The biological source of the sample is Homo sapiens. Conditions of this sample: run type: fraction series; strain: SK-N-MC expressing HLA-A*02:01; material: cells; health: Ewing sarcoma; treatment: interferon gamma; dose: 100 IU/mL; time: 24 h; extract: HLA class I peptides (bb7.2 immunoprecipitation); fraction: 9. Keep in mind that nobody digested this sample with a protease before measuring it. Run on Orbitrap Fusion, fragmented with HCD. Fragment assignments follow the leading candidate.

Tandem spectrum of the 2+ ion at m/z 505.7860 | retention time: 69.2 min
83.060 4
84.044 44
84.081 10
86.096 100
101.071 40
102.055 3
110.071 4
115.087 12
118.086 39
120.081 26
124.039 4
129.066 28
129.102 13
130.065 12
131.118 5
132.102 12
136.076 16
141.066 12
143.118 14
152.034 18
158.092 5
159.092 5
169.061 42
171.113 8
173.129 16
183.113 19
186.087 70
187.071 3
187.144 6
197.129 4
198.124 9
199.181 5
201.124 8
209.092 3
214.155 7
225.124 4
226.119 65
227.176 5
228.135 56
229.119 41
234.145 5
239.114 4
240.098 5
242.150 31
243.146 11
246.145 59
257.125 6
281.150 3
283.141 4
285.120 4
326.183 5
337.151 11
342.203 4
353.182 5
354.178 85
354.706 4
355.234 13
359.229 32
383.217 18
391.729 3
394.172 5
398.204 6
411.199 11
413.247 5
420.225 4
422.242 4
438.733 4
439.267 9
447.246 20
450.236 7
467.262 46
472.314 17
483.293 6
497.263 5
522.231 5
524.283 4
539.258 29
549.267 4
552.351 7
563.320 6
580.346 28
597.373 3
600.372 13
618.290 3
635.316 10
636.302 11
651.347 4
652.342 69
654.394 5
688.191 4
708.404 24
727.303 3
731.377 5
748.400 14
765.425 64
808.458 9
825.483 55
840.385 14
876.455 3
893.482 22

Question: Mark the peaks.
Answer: y1 +V at 118.086; y2 +Q at 246.145; y3 +L at 359.229; y4 +L at 472.314; y5 +Q at 600.372; y7 +PQ at 825.483; b2 +GQ at 186.087; b3 +P at 283.141; b4 +Q at 411.199; b5 +Q at 539.258; b6 +L at 652.342; b7 +L at 765.425; b8 +Q at 893.482; y2-H2O at 228.135; y2-NH3 at 229.119; y3-NH3 at 342.203; y7-NH3 at 808.458; b2-NH3 at 169.061; b4-NH3 at 394.172; b5-NH3 at 522.231; b6-NH3 at 635.316; b7-NH3 at 748.400; b8-NH3 at 876.455; a2 at 158.092; int QP-CO at 198.124; int LL-CO at 199.181; int QL-CO at 214.155; int QP at 226.119; int LL at 227.176; int QL at 242.150; int QQ at 257.125; int QPQ at 354.178; int QLL at 355.234; int PQQL at 467.262; int QQLL at 483.293; int PQQLL at 580.346; int PQQLLQ at 708.404; Q-NH3 immonium at 84.044; L/I immonium at 86.096; Q immonium at 101.071

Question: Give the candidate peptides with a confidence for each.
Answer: GQPQQLLQV (almost certain)

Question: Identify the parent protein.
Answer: Mitochondrial import receptor subunit TOM20 homolog (TOMM20, Q15388), residues 101 to 109.

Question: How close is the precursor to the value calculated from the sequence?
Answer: The error is +1.8 ppm relative to the theoretical m/z of 505.7851.

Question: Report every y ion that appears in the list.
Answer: y1, y2, y3, y4, y5 and y7.

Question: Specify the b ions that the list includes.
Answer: b2, b3, b4, b5, b6, b7 and b8.